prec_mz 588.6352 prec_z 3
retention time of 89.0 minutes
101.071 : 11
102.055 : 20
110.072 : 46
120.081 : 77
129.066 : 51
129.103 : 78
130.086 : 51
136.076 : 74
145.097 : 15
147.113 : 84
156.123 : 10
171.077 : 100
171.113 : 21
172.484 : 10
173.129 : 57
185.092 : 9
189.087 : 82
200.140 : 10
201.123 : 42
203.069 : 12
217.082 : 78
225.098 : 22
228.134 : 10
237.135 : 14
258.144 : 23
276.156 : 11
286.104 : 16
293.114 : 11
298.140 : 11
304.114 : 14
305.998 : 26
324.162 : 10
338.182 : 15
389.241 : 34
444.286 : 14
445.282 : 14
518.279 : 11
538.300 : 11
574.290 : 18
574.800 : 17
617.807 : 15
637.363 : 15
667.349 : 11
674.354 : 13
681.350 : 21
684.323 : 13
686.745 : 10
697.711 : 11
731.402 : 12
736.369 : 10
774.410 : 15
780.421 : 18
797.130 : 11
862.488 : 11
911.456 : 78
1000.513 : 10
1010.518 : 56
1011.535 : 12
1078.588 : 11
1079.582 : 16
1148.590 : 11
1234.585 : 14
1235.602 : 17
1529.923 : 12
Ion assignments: 147.11: y1 +K; 276.16: y2 +E; 389.24: y3 +L; 518.28: y4 +E; 681.35: y5 +Y; 780.42: y6 +V; 911.46: y7 +M; 1010.52: y8 +V; 574.29: y9++ +H; 617.81: y10++ +S; 674.35: y11++ +L; 774.41: y13++ +SL; 217.08: b2 +TD; 304.11: b3 +S; 129.10: y1-H2O; 130.09: y1-NH3; 258.14: y2-H2O; 286.10: b3-H2O; 736.37: b7-H2O; 189.09: a2; 173.13: internal-SL-CO; 201.12: internal-SL; 203.07: internal-DS; 225.10: internal-SH; 237.14: internal-HV; 293.11: internal-YE; 338.18: internal-LSH; 102.06: immonium E; 110.07: immonium H; 136.08: immonium Y
Peptide candidates:
1. TDSLLSHVMVYELEK 99%
Modified residues: none; Chemical formula: C78H126N18O26S; Explained intensity: 63%; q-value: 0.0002; Species: Clostridioides difficile; Order not fixed by the main ion series: T1-D2

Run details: organism=Clostridioides difficile 630. The study characterises CotL, a spore coat protein of Clostridioides difficile needed for assembly of the spore coat and exosporium. Shotgun proteomics of purified spores was used to identify spore proteins. Only one run, from strain 630 spores, is deposited here. Proteolysis: trypsin. Spectra were acquired by HCD fragmentation; the instrument was Q Exactive HF.